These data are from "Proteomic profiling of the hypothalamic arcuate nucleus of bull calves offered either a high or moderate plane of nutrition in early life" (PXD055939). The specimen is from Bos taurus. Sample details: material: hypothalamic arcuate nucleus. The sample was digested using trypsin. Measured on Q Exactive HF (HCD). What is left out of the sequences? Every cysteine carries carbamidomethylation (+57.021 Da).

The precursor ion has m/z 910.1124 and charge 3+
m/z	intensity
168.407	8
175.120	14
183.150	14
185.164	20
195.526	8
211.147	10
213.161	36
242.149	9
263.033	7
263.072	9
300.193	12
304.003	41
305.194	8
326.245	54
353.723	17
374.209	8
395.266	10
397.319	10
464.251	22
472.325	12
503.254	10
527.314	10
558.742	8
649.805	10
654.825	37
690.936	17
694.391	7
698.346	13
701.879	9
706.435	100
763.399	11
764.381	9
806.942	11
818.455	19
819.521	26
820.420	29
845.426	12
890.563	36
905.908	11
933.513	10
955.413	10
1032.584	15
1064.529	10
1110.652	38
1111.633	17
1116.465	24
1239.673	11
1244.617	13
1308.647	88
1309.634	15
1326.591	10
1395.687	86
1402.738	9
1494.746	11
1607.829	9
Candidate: M[Oxidation]DSGDGVTHTVPIYEGYALPHAILR, high, 90%
Molecular formula: C121H186N32O38S; Theoretical neutral mass: 2727.3327 Da; Error: -6.3 ppm; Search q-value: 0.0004; Neutral mass: 2727.315 Da
Annotation:
- 175.12: y1
- 263.07: b2
- 305.19: y5^2+
- 353.72: y6^2+
- 374.21: int(PIY)
- 472.33: y4
- 503.25: int(PIYE)
- 527.31: y9^2+
- 558.74: b11^2+
- 701.88: y12^2+
- 706.44: y6
- 806.94: y14^2+
- 819.52: y7
- 890.56: y8
- 955.41: b18^2+
- 1110.65: y10
- 1116.47: b11
- 1239.67: y11
- 1326.59: b13
- 1402.74: y12